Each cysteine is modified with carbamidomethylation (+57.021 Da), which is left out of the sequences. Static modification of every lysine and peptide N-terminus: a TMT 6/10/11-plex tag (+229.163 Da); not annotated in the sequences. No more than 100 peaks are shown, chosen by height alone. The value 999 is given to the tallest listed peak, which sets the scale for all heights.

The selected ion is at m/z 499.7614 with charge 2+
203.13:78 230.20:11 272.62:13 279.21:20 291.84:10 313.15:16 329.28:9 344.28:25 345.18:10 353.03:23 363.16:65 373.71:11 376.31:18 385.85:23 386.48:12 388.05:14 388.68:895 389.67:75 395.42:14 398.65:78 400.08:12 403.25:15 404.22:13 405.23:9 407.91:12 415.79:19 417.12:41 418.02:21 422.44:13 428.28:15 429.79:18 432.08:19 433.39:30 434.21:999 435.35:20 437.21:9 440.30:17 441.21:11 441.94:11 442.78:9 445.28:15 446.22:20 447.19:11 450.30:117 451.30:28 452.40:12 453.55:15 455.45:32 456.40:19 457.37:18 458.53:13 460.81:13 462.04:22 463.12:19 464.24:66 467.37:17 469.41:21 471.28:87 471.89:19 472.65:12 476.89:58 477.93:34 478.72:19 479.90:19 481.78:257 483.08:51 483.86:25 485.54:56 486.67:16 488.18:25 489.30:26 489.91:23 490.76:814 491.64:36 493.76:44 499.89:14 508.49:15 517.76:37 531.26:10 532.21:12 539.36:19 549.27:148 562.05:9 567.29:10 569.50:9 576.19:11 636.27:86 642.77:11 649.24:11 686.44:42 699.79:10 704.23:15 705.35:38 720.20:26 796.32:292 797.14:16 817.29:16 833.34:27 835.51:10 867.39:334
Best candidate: GYVSCAL - highly likely, 90%
Mods: only the fixed ones; Chemical formula: C41[13C]4H72N9[15N]O13S; Calculated mass: 997.5106 Da; Share of listed intensity explained: 32%; Backbone bonds with an ion: 3 of 6; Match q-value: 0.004; Specificity: one end was not made by the enzyme; Order taken from the database: G1-S4
Fragment annotation: 203.13: y2 | 363.16: y3 | 450.30: b2 or y4 | 490.76: p-H2O(2+) | 549.27: y5 or b3 | 636.27: b4 | 796.32: b5 | 797.14: b5 13C | 867.39: b6

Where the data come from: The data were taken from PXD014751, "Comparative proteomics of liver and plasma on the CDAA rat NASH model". Sample origin: Rattus norvegicus. Experimental condition: strain: Han Wistar (RjHan:WI); time: 12 weeks on diet; diet: CDAA and CSAA animals mixed in one TMT plex. Protease used: trypsin. How were the spectra acquired? On Orbitrap Fusion Lumos, using CID. Fragment tolerance: 0.5 m/z.